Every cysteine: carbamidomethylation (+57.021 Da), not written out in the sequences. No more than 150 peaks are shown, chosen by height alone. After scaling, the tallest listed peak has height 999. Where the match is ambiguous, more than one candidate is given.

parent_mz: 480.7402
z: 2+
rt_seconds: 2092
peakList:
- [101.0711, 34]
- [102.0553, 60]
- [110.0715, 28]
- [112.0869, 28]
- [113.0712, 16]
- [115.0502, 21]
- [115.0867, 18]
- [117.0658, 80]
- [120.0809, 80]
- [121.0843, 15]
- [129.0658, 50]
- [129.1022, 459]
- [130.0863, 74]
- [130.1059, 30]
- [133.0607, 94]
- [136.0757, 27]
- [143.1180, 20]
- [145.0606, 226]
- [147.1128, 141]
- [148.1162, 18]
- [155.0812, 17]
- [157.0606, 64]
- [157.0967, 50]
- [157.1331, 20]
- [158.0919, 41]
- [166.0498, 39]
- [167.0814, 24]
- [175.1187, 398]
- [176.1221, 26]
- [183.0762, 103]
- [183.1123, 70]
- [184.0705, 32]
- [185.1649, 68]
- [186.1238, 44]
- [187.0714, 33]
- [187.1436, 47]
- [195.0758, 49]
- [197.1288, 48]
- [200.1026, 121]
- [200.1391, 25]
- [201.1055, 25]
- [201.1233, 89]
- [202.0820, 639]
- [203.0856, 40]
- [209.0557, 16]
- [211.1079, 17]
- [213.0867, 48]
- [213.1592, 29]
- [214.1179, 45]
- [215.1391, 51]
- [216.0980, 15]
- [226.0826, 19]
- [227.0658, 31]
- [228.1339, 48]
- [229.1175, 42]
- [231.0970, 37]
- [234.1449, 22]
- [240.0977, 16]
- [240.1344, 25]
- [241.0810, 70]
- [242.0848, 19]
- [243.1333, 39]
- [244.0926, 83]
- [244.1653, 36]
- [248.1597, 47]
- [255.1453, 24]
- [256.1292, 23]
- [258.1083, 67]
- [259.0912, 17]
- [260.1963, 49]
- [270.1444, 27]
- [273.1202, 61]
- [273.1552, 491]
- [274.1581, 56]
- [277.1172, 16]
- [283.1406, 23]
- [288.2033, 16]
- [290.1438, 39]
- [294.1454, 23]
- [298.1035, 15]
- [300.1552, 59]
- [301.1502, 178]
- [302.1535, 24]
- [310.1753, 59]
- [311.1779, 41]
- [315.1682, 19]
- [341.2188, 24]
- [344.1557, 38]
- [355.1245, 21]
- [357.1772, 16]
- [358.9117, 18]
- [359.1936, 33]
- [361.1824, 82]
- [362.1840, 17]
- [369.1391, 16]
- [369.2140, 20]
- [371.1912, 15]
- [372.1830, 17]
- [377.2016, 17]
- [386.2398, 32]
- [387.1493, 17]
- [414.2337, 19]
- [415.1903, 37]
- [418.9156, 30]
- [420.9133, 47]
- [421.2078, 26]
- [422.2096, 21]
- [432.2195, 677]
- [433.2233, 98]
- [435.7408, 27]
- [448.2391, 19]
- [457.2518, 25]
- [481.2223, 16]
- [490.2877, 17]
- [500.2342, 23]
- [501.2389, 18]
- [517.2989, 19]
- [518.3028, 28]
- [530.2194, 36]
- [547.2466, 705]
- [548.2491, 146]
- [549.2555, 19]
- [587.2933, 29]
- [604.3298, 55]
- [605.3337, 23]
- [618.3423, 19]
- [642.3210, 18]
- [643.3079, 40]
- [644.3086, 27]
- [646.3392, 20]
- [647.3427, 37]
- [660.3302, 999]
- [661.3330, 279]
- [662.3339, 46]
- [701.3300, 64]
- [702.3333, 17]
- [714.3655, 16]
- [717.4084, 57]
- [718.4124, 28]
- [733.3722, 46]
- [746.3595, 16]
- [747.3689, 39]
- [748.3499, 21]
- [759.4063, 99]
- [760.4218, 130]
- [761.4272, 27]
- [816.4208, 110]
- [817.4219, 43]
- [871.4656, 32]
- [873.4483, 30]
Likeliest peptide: SGGVLDAADR
Probability correct: 99%
Other candidates: none found
Formula: C38H65N13O16 | Monoisotopic mass: 959.4672 Da | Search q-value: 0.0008
Peak annotations: imm(R-NH3) = 112.0869, GG internal = 115.0502, a2 = 117.0658, GV-CO internal = 129.1022, GV-CO internal isotope = 130.1059, b2 = 145.0606, GV internal = 157.0967, y1-NH3 = 158.0919, y1 = 175.1187, y1 isotope = 176.1221, b3-H2O = 184.0705, VL-CO internal = 185.1649, DA internal = 187.0714, LD-CO internal = 201.1233, b3 = 202.0820, b3 isotope = 203.0856, VL internal = 213.1592, GGV internal = 214.1179, LD internal = 229.1175, DAA internal = 258.1083, y2-NH3 = 273.1202, a4 = 273.1552, a4 isotope = 274.1581, b4-H2O = 283.1406, y2 = 290.1438, LDA internal = 300.1552, b4 = 301.1502, b4 isotope = 302.1535, y3-NH3 = 344.1557, y3 = 361.1824, y3 isotope = 362.1840, LDAA internal = 371.1912, a5 = 386.2398, b5 = 414.2337, y4-NH3 = 415.1903, y4 = 432.2195, y4 isotope = 433.2233, y5-NH3 = 530.2194, y5 = 547.2466, y5 isotope = 548.2491, y5 2nd isotope = 549.2555, y6-H2O = 642.3210, y6-NH3 = 643.3079, y6-NH3 isotope = 644.3086, y6 = 660.3302, y6 isotope = 661.3330, y6 2nd isotope = 662.3339, y8 = 816.4208, y8 isotope = 817.4219, y9 = 873.4483

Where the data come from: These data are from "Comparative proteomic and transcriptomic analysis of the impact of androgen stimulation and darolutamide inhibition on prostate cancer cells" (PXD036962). Origin (species): Homo sapiens. The sample: strain: VCaP; material: prostate cancer cell line. The protease used was trypsin. These are HCD spectra acquired on Q Exactive Plus.